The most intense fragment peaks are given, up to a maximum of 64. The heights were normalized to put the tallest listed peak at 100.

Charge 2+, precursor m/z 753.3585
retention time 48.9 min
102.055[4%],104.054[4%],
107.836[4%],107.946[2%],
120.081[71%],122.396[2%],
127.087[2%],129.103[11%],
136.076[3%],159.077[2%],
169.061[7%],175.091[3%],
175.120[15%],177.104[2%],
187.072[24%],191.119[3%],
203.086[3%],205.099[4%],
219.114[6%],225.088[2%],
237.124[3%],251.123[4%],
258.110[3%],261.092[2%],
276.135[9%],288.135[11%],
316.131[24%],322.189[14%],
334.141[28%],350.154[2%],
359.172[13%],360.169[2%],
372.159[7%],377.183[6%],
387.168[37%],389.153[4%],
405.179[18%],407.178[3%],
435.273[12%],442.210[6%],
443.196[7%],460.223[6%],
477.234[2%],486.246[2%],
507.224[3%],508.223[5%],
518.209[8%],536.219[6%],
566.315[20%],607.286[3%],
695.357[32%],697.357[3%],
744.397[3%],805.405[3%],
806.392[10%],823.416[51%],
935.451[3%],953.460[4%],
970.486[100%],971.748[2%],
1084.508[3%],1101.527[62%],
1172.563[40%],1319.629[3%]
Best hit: EGFAMFQEMLFR (confident)
Precursor error: +12.0 ppm
Intensity explained: 87%
Bond coverage: 10 of 11
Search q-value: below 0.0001
From protein: Protein translocase subunit SecA (secA, Q72DV4)
Protein positions: 750-761
Taxon: Nitratidesulfovibrio vulgaris
Measured neutral mass: 1504.702 Da
Order not shown by the fragments: E1-G2
Peak identities: 175.120 = y1, 322.189 = y2, 435.273 = y3, 566.315 = y4, 695.357 = y5, 823.416 = y6, 970.486 = y7, 1101.527 = y8, 1172.563 = y9, 1319.629 = y10, 187.072 = b2, 334.141 = b3, 405.179 = b4, 536.219 = b5, 805.405 = y6-H2O, 806.392 = y6-NH3, 953.460 = y7-NH3, 477.234 = y7-NH3^2, 1084.508 = y8-NH3, 169.061 = b2-H2O, 316.131 = b3-H2O, 387.168 = b4-H2O, 518.209 = b5-H2O, 102.055 = a1, 159.077 = a2, 377.183 = a4, 508.223 = a5, 175.091 = AM-CO internal, 177.104 = GF-CO internal, 191.119 = FA-CO internal, 203.086 = AM internal, 205.099 = GF internal, 219.114 = FA internal, 258.110 = QE internal, 261.092 = EM internal, 276.135 = FQ internal, 350.154 = FAM internal, 389.153 = QEM internal, 407.178 = MFQ internal, 104.054 = M immonium, 120.081 = F immonium

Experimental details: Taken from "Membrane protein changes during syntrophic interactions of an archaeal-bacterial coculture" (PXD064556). Species in the dataset: Nitratidesulfovibrio vulgaris str. Hildenborough and Methanococcus maripaludis S2. The sample: material: whole cells; medium: CCMA medium, anaerobic, 37 °C; time: stationary phase. The digestion used trypsin. The instrument was Orbitrap Exploris 480, and the fragmentation method was HCD.